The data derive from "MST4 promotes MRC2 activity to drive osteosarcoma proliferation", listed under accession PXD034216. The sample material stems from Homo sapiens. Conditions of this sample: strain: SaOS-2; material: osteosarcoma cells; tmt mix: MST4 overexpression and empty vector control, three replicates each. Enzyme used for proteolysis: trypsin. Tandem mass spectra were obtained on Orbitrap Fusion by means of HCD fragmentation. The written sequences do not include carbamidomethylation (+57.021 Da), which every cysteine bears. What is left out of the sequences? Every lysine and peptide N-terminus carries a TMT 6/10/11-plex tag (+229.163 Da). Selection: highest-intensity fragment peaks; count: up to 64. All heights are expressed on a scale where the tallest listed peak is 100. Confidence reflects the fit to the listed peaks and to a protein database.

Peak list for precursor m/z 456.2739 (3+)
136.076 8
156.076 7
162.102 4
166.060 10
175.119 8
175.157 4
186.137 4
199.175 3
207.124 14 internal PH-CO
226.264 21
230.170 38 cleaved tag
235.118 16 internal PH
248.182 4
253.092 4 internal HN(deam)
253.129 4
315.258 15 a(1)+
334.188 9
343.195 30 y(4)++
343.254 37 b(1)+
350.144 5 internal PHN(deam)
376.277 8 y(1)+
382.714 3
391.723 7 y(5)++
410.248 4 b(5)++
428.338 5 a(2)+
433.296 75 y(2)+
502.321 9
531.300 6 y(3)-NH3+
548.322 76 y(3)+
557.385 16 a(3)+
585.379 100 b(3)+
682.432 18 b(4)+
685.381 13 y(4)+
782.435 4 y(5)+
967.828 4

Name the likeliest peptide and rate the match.
1. ILEPHN(deam)GK, 0.99

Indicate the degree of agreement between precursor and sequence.
The calculated value is m/z 456.2747, and the resulting error is -1.7 ppm.

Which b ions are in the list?
b1, b3, b4 and b5.

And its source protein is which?
Tyrosine-protein phosphatase non-receptor type 1 (PTPN1, P18031), residues 316 to 323.